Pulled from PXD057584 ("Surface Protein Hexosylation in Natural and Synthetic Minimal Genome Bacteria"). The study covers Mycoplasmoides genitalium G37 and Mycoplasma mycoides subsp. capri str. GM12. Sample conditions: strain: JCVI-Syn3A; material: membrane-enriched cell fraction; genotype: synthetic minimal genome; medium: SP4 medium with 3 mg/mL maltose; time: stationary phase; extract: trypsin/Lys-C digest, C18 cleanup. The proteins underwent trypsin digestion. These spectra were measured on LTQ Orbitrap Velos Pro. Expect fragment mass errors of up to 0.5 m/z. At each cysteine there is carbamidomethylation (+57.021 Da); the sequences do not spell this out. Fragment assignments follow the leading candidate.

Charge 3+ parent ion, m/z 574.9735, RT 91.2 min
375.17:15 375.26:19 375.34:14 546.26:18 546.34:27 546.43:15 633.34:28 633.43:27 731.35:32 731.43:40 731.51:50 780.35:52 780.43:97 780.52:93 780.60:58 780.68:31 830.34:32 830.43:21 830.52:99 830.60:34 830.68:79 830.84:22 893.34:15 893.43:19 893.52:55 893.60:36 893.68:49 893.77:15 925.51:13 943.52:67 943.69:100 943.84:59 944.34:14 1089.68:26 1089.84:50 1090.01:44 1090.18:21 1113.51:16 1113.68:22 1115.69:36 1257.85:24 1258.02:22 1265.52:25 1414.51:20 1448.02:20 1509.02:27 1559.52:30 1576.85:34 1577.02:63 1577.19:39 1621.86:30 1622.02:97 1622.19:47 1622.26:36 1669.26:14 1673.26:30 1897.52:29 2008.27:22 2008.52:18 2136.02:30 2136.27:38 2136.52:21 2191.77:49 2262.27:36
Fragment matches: 633.34 (y5); 780.43 (y6); 893.52 (y7); 731.51 (b6); 830.52 (b7); 943.69 (b8); 546.26 (b9^2); 1448.02 (b12); 1577.02 (b13); 925.51 (b8-H2O)
Possible identities:
  RNPYSIVLFDEIEK [0.90]
Elemental formula: C79H123N19O24; Error: -0.1 ppm; Intensity explained: 23%; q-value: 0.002; Protein match: IstB-like ATP binding family protein (TS59_0675, A0AAE2JTN0); Protein positions: 520-533; Observed mass: 1721.899 Da; Residues whose order the peaks leave open: R1-I6, D10-I12